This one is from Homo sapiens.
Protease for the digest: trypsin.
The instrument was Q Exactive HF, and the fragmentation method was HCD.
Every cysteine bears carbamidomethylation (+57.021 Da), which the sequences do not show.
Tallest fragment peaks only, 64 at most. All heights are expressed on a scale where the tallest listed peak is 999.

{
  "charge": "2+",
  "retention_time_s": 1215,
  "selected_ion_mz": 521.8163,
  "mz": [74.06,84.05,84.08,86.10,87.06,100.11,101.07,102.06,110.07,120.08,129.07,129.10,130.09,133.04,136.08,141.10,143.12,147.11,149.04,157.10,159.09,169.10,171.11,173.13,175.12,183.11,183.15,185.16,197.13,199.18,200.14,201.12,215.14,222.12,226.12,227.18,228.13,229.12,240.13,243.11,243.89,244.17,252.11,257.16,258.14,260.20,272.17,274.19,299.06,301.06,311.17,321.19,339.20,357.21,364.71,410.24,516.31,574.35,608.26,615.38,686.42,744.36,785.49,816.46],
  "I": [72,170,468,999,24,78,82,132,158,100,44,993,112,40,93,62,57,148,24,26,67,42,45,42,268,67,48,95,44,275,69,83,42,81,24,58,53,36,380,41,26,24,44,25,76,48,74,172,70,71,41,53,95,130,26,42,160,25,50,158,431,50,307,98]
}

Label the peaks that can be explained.
175.12: y1 +R
274.19: y2 +V
516.31: y4 +LE
615.38: y5 +V
686.42: y6 +A
785.49: y7 +V
258.14: b2 +EK
357.21: b3 +V
257.16: y2-NH3
240.13: b2-H2O
339.20: b3-H2O
410.24: b4-H2O
102.06: a1
143.12: VA-CO internal
171.11: VA internal
201.12: EV-CO internal
229.12: EV internal
84.05: Imm-E-H2O
84.08: Imm-K-NH3
86.10: Imm-L/I

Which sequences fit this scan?
EKVAVLEVR, 0.99

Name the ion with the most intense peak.
m/z 86.10 is identified as Imm-L/I, representing the immonium ion of leucine or isoleucine.